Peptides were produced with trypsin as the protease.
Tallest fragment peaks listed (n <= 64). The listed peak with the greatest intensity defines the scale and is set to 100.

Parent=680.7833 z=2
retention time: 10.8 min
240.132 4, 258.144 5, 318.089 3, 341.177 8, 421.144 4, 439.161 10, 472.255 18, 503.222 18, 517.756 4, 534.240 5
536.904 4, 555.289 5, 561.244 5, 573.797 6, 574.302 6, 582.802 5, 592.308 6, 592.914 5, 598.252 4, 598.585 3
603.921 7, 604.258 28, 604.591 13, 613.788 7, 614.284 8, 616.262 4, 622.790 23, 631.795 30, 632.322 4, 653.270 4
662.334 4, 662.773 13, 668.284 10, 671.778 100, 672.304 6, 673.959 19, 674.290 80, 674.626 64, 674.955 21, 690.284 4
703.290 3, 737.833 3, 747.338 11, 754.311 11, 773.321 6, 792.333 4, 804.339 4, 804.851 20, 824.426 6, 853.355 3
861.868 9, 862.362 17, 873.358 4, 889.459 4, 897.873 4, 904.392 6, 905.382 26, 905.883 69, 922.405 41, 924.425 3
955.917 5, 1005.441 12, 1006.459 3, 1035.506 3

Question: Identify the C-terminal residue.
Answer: That is arginine (R).

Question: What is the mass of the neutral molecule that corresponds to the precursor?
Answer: First m/z − 1.00728, then × 2: 1359.552 Da.

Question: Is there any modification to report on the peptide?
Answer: Yes; phosphorylation on T3 and phosphorylation on T7.

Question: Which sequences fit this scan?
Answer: EKT(ph)PATT(ph)PEAR (confidence 98%)

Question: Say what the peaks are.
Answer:
| m/z | ion |
|---|---|
| 240.132 | b2-H2O |
| 258.144 | b2 |
| 341.177 | b3-H3PO4 |
| 421.144 | b3-H2O |
| 439.161 | b3 |
| 472.255 | y4 |
| 503.222 | y9-H3PO4²⁺ |
| 555.289 | y5-H3PO4 |
| 616.262 | y10²⁺ |
| 631.795 | p-H3PO4²⁺ |
| 653.270 | y5 |
| 671.778 | p-H2O²⁺ |
| 690.284 | b6-H2O |
| 754.311 | y6 |
| 824.426 | y8-H3PO4 |
| 904.392 | y8-H2O |
| 905.382 | y8-NH3 |
| 922.405 | y8 |
| 1005.441 | y9-H3PO4 |

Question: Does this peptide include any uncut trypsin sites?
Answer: 1, after K2.

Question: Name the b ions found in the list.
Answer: b2 and b3.

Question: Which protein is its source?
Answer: THO complex subunit 2 (THOC2, Q8NI27), residues 1283 to 1293.

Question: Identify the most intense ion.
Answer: At m/z 671.778: p-H2O²⁺, corresponding to the whole peptide after loss of water.